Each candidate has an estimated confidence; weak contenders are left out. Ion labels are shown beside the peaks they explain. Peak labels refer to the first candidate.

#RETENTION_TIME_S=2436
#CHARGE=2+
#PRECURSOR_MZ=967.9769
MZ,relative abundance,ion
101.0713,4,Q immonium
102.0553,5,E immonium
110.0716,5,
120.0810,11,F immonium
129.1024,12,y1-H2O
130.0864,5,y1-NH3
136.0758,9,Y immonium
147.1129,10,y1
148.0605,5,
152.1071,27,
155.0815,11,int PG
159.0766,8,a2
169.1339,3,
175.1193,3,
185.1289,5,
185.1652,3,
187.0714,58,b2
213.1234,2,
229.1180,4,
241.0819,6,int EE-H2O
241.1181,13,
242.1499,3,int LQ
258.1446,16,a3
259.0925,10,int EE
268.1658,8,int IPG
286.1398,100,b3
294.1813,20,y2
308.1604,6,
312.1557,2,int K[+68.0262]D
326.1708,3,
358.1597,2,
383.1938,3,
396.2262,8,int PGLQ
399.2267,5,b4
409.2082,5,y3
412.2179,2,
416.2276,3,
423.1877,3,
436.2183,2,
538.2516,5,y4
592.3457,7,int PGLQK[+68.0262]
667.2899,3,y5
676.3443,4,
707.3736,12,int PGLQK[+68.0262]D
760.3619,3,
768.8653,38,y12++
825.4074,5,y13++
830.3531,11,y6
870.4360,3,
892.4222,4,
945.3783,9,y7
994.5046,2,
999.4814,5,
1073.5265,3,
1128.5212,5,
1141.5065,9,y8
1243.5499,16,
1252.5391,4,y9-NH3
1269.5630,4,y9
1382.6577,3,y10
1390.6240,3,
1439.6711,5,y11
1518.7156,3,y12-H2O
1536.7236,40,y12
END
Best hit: DAVIPGLQK[+68.0262]DYEEDFK (99%)
Modifications: crotonylation on K9 | Elemental formula: C88H131N19O30 | Precursor error: +4.3 ppm | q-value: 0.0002 | Species: Escherichia coli | Precursor neutral mass: 1933.939 Da | Residues whose order the peaks leave open: D1-A2

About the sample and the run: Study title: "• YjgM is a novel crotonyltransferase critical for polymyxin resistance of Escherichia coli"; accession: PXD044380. The sample was obtained from Escherichia coli. Recorded for this sample: material: whole-cell protein; genotype: wild type; extract: crotonyl-lysine peptide enrichment. The protease used was trypsin. These are HCD spectra acquired on Q Exactive.